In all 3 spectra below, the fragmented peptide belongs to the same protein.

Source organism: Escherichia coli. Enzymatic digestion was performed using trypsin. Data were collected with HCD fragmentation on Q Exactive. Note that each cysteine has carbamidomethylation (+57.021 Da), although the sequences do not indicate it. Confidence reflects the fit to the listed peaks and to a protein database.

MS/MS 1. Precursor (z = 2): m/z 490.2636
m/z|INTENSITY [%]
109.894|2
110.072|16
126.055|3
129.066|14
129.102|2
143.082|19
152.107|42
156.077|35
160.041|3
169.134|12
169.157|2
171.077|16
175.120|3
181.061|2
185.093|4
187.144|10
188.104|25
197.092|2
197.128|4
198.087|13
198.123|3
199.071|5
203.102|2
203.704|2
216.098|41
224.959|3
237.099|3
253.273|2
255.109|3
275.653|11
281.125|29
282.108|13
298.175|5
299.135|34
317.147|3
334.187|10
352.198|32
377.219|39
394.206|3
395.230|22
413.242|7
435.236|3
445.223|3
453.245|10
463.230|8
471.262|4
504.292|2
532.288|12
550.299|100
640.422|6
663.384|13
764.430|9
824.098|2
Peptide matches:
1. NTTIPTK[Crotonyl]H (confidence 0.90)
Annotation:
156.077	y1
352.198	y2
453.245	y3
550.299	y4
275.653	y4^2+
663.384	y5
764.430	y6
216.098	b2
317.147	b3
334.187	y2-H2O
435.236	y3-H2O
532.288	y4-H2O
198.087	b2-H2O
199.071	b2-NH3
299.135	b3-H2O
188.104	a2
185.093	int TT-H2O
203.102	int TT
298.175	int TK[Crotonyl]
377.219	int PTK[Crotonyl]-H2O
395.230	int PTK[Crotonyl]
413.242	int TTIP
110.072	imm(H)

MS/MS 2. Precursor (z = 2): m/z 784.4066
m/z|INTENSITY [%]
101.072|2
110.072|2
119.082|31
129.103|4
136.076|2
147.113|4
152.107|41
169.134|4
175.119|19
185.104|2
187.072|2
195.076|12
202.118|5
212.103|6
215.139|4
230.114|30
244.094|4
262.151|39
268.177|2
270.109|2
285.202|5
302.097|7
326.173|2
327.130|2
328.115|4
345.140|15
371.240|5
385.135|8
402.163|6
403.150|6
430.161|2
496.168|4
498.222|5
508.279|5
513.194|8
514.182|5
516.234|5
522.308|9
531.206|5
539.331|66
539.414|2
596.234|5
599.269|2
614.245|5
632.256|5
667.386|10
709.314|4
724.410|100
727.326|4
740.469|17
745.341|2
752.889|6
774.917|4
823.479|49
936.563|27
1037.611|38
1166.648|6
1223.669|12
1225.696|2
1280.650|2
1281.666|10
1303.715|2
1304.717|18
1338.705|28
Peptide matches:
1. TQDGETLVGQPAK[Crotonyl]R (confidence 0.90)
Annotation:
175.119	y1
371.240	y2
539.331	y4
667.386	y5
724.410	y6
823.479	y7
936.563	y8
1037.611	y9
1166.648	y10
1223.669	y11
1338.705	y12
230.114	b2
345.140	b3
402.163	b4
531.206	b5
632.256	b6
745.341	b7
522.308	y4-NH3
212.103	b2-H2O
327.130	b3-H2O
328.115	b3-NH3
385.135	b4-NH3
513.194	b5-H2O
514.182	b5-NH3
614.245	b6-H2O
727.326	b7-H2O
202.118	a2
187.072	int GE
215.139	int TL
244.094	int QD
302.097	int DGE
101.072	imm(Q)

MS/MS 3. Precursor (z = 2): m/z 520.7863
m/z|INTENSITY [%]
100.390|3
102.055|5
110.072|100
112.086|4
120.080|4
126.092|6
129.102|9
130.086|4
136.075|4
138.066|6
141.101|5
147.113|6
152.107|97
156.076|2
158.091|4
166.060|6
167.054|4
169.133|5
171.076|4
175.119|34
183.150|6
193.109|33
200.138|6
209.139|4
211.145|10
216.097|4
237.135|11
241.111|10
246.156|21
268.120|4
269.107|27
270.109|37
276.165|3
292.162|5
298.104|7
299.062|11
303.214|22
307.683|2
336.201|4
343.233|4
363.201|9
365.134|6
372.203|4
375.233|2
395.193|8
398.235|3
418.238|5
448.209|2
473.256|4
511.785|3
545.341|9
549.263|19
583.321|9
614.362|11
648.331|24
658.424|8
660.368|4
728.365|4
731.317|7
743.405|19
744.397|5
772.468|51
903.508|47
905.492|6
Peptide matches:
1. HMNIK[Acetyl]VTR (confidence 0.90)
Annotation:
175.119	y1
276.165	y2
375.233	y3
545.341	y4
658.424	y5
772.468	y6
903.508	y7
269.107	b2
158.091	y1-NH3
648.331	b5-H2O
241.111	a2
511.785	prec-H2O^2+
110.072	imm(H)
112.086	imm(R-NH3)
126.092	imm(K(ac)-NH3)

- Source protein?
  Chaperone protein DnaK (dnaK, P0A6Z0).

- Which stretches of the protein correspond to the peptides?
  TQDGETLVGQPAKR (43-56), HMNIKVTR (295-302), NTTIPTKH (415-422).

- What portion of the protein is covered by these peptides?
  The protein has 638 residues and they cover 30 of them (5%).